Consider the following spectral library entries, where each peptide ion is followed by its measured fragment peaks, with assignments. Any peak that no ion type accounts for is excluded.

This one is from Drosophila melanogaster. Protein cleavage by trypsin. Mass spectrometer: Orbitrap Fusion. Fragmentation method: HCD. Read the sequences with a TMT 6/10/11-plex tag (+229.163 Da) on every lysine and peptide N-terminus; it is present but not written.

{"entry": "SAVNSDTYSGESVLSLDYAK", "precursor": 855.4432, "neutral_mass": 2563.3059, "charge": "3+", "ions": [[136.076, 59, "immonium Y"], [145.061, 6, "int. SG"], [159.113, 6, "int. SV-CO"], [173.129, 8, "int. LS-CO"], [187.071, 8, "int. GE"], [187.108, 6, "int. SV"], [199.071, 12, "int. DT-H2O"], [201.123, 10, "int. LS"], [217.082, 6, "int. DT"], [230.170, 86, "tag ion"], [251.102, 8, "int. YS"], [256.093, 17, "int. SGE-H2O"], [274.103, 13, "int. SGE"], [316.150, 7, "int. ESV"], [317.202, 7, "b1"], [376.275, 100, "y1"], [388.239, 15, "b2"], [447.313, 67, "y2"], [487.307, 40, "b3"], [601.351, 33, "b4"], [610.376, 81, "y3"], [688.382, 19, "b5"], [725.403, 86, "y4"], [803.410, 83, "b6"], [838.487, 34, "y5"], [876.465, 6, "a7"], [886.447, 46, "b7-H2O"], [904.457, 91, "b7"], [925.519, 69, "y6"], [1038.603, 41, "y7"], [1039.525, 14, "a8"], [1049.510, 13, "b8-H2O"], [1067.521, 56, "b8"], [1136.541, 7, "b9-H2O"], [1137.669, 6, "y8"], [1154.553, 25, "b9"], [1211.574, 10, "b10"], [1340.616, 14, "b11"], [1409.638, 24, "b12-H2O"], [1427.649, 9, "b12"]]}
Match confidence: confident

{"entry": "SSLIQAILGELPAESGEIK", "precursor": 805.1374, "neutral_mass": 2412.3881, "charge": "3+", "ions": [[141.102, 8, "int. PA-CO"], [169.097, 14, "int. PA"], [171.113, 5, "int. LG"], [187.072, 6, "int. GE"], [199.181, 2, "int. LI-CO"], [200.103, 3, "int. QA"], [201.087, 2, "int. AE"], [227.176, 2, "int. LI"], [230.171, 16, "tag ion"], [242.150, 4, "int. IQ"], [274.104, 2, "int. ESG"], [284.197, 3, "int. ILG"], [298.140, 13, "int. PAE"], [300.156, 12, "int. LGE"], [313.187, 2, "int. IQA"], [317.202, 3, "b1"], [376.276, 43, "y1"], [385.172, 4, "int. PAES"], [404.235, 6, "b2"], [489.327, 5, "a3"], [489.360, 29, "y2"], [517.319, 43, "b3"], [530.299, 8, "y8^2"], [571.237, 7, "int. PAESGE"], [602.409, 3, "a4"], [618.404, 8, "y3"], [630.404, 44, "b4"], [675.425, 24, "y4"], [730.468, 3, "a5"], [744.447, 2, "y5-H2O"], [758.463, 44, "b5"], [762.458, 32, "y5"], [801.505, 4, "a6"], [829.500, 100, "b6"], [873.490, 4, "y6-H2O"], [891.501, 15, "y6"], [914.590, 4, "a7"], [942.585, 37, "b7"], [962.538, 11, "y7"], [1041.581, 4, "y8-H2O"], [1055.669, 7, "b8"], [1059.591, 65, "y8"], [1112.691, 5, "b9"], [1172.675, 3, "y9"], [1241.734, 9, "b10"], [1358.740, 3, "y11"], [1359.744, 3, "y11 iso1"]]}
Match confidence: confident